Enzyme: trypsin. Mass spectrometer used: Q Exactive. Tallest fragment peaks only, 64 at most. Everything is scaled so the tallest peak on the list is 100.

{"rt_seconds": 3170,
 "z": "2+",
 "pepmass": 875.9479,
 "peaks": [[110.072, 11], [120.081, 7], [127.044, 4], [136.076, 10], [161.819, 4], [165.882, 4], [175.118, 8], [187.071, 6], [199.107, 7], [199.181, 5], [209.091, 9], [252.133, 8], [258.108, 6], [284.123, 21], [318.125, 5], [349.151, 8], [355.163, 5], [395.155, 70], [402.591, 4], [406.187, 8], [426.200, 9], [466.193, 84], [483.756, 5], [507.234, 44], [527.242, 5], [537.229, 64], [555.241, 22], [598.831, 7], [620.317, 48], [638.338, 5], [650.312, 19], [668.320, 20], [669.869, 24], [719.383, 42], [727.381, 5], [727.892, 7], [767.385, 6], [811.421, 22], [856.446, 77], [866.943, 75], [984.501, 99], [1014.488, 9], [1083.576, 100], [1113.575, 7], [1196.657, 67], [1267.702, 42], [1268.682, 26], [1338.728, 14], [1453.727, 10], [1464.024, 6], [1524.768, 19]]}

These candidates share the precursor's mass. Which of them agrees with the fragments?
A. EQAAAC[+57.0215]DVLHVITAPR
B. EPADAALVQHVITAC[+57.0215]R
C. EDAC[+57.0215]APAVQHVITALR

(B)
Ion matches (b and y): 3 for A, 18 for B and 2 for C.

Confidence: 99%
Annotation:
  175.118 y1
  406.187 y3
  507.234 y4
  620.317 y5
  719.383 y6
  856.446 y7
  984.501 y8
  1083.576 y9
  1196.657 y10
  598.831 y10^2
  1267.702 y11
  1338.728 y12
  669.869 y12^2
  727.381 y13^2
  811.421 y15^2
  555.241 b6
  668.320 b7
  767.385 b8
  318.125 y2-17
  483.756 y8-18^2
  209.091 b2-18
  395.155 b4-18
  466.193 b5-18
  537.229 b6-18
  650.312 b7-18
  1014.488 b10-18
  1113.575 b11-18
  199.107 a2
  527.242 a6
  866.943 precursor-18^2
  187.071 internal-AD
  258.108 internal-ADA
  284.123 internal-PAD
  355.163 internal-PADA
  426.200 internal-PADAA
  110.072 imm H